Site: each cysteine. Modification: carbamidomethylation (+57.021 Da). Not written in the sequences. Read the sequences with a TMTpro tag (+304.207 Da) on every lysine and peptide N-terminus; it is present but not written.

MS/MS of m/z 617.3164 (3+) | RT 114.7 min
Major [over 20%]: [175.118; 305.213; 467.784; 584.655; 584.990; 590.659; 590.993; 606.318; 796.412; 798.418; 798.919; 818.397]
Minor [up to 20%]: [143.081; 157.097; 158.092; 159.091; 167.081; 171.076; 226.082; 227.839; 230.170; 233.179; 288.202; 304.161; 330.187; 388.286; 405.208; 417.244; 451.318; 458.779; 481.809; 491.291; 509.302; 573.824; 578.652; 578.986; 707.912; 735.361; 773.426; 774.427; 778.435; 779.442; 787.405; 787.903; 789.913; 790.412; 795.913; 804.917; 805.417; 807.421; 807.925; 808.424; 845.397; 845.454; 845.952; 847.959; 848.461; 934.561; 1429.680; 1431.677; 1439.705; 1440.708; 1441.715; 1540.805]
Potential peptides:
* WDET[Phospho]PKTER: 99%
Mods: phosphorylation on T4; Calculated monoisotopic mass: 1848.9268 Da; Bond coverage: 7 of 8; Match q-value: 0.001; Observed mass: 1848.927 Da; Stretches of unproven order: P5-K6
Fragment annotation:
158.092 → y1-NH3
159.091 → immonium W
175.118 → y1
304.161 → y2
305.213 → tag ion
405.208 → y3
458.779 → y5-H2O(2+)
467.784 → y5(2+)
491.291 → b1
509.302 → y6-H3PO4(2+)
573.824 → y7-H3PO4(2+)
584.655 → precursor-H3PO4(3+)
584.990 → precursor-H3PO4(3+)+i
606.318 → b2
735.361 → b3
818.397 → b4-H3PO4
934.561 → y5

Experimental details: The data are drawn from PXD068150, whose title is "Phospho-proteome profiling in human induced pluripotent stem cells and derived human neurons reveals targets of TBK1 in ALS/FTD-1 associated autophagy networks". Sample species: Homo sapiens. Conditions of this sample: method: TMTpro 18-plex, Orbitrap HCD MS2. Proteolysis: trypsin. Fragmentation = HCD.